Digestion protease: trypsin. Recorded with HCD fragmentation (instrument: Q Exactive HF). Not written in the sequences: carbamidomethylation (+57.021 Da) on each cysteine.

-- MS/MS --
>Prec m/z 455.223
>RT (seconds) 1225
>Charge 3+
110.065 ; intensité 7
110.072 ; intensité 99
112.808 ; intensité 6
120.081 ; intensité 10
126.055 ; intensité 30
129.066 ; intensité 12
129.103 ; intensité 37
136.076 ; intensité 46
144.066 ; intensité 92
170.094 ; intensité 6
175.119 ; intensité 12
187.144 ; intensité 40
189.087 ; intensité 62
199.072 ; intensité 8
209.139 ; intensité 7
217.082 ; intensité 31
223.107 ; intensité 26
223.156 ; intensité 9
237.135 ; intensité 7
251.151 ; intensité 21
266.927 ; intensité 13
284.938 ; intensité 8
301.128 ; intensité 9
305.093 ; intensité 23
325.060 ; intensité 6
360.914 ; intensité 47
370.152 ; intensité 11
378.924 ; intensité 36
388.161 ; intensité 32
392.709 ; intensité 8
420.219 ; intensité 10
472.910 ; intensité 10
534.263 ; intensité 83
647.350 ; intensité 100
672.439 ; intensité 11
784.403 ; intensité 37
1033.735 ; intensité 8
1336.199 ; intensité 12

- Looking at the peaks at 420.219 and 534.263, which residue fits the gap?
  Peak-to-peak difference 114.044; matches asparagine (N), residue mass 114.043.

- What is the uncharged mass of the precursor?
  Result 1362.647 Da; calc: (m/z − 1.00728) × 3.

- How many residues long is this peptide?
  12 residues in total.

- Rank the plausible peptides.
  1) DTISYHLNSASR 99%

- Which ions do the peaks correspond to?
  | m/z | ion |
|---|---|
| 647.350 | y_6 |
| 110.072 | Imm-H |
| 534.263 | y_5 |
| 189.087 | a_2 |
| 136.076 | Imm-Y |
| 784.403 | y_7 |
| 388.161 | internal SYH |
| 217.082 | b_2 |
| 251.151 | internal HL |
| 175.119 | y_1 |
| 370.152 | internal SYH-H2O |
| 420.219 | y_4 |
| 301.128 | internal YH |
| 223.156 | internal HL-CO |
| 392.709 | y_7++ |
| 199.072 | b_2-H2O |

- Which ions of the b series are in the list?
  b2.